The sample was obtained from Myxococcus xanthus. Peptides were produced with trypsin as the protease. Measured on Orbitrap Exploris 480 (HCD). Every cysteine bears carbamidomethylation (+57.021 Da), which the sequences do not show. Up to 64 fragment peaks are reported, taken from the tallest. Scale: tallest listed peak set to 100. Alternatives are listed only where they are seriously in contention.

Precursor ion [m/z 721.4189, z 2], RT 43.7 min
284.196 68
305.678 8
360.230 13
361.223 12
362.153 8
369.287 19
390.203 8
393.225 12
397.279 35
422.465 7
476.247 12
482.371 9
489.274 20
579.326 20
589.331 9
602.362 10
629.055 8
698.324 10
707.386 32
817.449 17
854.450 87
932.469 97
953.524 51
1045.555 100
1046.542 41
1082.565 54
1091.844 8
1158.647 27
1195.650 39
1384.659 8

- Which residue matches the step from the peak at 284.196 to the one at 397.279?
  A residue mass of 113.084, that of leucine or isoleucine (L/I), matches the observed gap of 113.083.

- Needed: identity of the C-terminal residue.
  R, arginine.

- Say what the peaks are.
  361.223: y3+ +VSR
476.247: y4+ +D
589.331: y5+ +L
817.449: y7+ +DL
932.469: y8+ +D
1045.555: y9+ +I
1158.647: y10+ +L
284.196: b3+ +LGL
397.279: b4+ +L
369.287: a4+

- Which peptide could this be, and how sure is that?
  {"LGLLIDDLLDVSR": "very high"}
Probable co-eluting peptide: VFLEVFQSVFAR, 2+, precursor 721.39. Ions: b3+ 360.230, y3+ 393.225, b4+ 489.274, y5+ 579.326, y6+ 707.386, y7+ 854.450, y8+ 953.524, y9+ 1082.565, y10+ 1195.650